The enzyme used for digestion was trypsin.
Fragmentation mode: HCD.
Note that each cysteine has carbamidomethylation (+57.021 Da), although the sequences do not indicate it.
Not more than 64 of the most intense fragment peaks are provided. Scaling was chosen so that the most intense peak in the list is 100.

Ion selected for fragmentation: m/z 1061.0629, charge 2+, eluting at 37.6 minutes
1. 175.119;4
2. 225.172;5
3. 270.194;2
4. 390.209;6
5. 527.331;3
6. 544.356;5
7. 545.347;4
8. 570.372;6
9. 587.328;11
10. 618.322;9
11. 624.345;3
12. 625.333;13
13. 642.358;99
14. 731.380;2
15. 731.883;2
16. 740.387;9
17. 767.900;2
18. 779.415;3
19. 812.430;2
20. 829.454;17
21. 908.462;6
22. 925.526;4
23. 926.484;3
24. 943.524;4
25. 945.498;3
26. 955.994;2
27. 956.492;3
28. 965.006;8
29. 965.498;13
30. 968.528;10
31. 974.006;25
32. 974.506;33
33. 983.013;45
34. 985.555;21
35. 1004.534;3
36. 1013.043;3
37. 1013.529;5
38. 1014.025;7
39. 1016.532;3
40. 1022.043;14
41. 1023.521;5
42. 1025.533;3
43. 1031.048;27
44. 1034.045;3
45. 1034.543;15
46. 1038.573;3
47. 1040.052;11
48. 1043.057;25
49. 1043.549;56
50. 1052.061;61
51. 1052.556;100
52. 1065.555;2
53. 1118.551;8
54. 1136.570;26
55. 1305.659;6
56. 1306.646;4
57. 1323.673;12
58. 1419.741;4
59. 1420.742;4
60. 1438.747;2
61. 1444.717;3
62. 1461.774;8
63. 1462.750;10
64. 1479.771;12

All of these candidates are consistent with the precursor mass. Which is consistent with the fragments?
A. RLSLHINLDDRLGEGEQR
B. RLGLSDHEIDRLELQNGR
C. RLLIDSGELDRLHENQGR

B fits best.

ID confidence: 0.99
Ion assignments: y1 175.119, y5 587.328, y7 829.454, y8 985.555, y12 1479.771, y12 2+ 740.387, y17 2+ 983.013, b2 270.194, b5 527.331, b6 642.358, b7 779.415, b8 908.462, b10 1136.570, b13 2+ 767.900, b16 2+ 945.498, b17 2+ 974.006, y7-NH3 812.430, y8-NH3 968.528, y12-NH3 1462.750, y12-H2O 2+ 731.380, y17-NH3 2+ 974.506, b6-H2O 624.345, b6-NH3 625.333, b10-H2O 1118.551, b17-H2O 2+ 965.006, b17-NH3 2+ 965.498, precursor-H2O 2+ 1052.061, precursor-NH3 2+ 1052.556, y12-H2O 2+ isotope 731.883